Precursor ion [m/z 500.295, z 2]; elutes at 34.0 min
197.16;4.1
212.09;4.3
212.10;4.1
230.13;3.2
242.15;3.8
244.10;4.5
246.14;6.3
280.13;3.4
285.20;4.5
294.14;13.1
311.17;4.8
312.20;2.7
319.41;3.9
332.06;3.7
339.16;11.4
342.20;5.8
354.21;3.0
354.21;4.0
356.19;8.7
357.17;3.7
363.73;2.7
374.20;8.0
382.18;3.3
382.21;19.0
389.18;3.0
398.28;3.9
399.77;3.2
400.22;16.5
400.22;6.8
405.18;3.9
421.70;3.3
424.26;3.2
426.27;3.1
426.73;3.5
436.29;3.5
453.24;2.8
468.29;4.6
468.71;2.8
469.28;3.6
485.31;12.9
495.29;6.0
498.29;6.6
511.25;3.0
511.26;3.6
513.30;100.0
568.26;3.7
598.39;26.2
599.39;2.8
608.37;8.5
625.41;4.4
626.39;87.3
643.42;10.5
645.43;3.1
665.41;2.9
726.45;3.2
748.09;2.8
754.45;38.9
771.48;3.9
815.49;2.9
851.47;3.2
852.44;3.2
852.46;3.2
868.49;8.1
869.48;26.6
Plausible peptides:
1. KGVDLLQNL (99%)
Modifications: none
Elemental formula: C44H78N12O14
Calculated mass: 998.5760 Da
Share of listed intensity explained: 63%
Order not shown by the fragments: K1-V3
What each peak is:
197.16;4.1 ?
212.09;4.3 ?
212.10;4.1 ?
230.13;3.2 ?
242.15;3.8 ?
244.10;4.5 ?
246.14;6.3 y2
280.13;3.4 ?
285.20;4.5 b3
294.14;13.1 ?
311.17;4.8 ?
312.20;2.7 ?
319.41;3.9 ?
332.06;3.7 ?
339.16;11.4 ?
342.20;5.8 internal DLL
354.21;3.0 ?
354.21;4.0 ?
356.19;8.7 y3-H2O
357.17;3.7 y3-NH3
363.73;2.7 ?
374.20;8.0 y3
382.18;3.3 ?
382.21;19.0 b4-H2O
389.18;3.0 ?
398.28;3.9 ?
399.77;3.2 ?
400.22;16.5 b4
400.22;6.8 ?
405.18;3.9 ?
421.70;3.3 ?
424.26;3.2 ?
426.27;3.1 ?
426.73;3.5 ?
436.29;3.5 ?
453.24;2.8 ?
468.29;4.6 ?
468.71;2.8 ?
469.28;3.6 ?
485.31;12.9 a5
495.29;6.0 b5-H2O
498.29;6.6 ?
511.25;3.0 ?
511.26;3.6 ?
513.30;100.0 b5
568.26;3.7 ?
598.39;26.2 a6
599.39;2.8 ?
608.37;8.5 b6-H2O
625.41;4.4 ?
626.39;87.3 b6
643.42;10.5 ?
645.43;3.1 ?
665.41;2.9 ?
726.45;3.2 a7
748.09;2.8 ?
754.45;38.9 b7
771.48;3.9 ?
815.49;2.9 ?
851.47;3.2 b8-NH3
852.44;3.2 ?
852.46;3.2 ?
868.49;8.1 b8
869.48;26.6 ?

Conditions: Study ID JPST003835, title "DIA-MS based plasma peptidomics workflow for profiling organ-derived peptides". The biological source of the sample is Mus musculus. The spectra come from peptides that were not subjected to protease digestion. Instrument used: timsTOF HT.